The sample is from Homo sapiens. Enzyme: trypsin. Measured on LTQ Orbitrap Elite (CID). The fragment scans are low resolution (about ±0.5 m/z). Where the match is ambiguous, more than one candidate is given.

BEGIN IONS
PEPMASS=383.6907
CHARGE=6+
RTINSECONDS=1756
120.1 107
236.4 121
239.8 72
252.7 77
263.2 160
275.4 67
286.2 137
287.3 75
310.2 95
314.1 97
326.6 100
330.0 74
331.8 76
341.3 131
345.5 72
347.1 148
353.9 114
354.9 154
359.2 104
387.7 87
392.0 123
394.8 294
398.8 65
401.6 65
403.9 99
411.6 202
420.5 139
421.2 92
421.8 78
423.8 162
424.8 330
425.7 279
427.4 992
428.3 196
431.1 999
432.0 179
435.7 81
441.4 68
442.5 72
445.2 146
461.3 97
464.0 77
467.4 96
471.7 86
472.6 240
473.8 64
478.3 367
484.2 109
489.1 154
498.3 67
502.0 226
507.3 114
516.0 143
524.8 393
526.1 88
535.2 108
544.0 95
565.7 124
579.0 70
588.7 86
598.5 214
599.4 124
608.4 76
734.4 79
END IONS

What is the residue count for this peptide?
20 residues in total.

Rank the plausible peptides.
FKLDDDLEHQGGHVLDHGHK
Chance of being right: 0.90

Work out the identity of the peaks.
478.3 is y4, 341.3 is y3, 353.9 is y6++, 120.1 is immonium F, 310.2 is b5++, 734.4 is b6, 252.7 is b4++, 239.8 is y4++, 441.4 is y12+++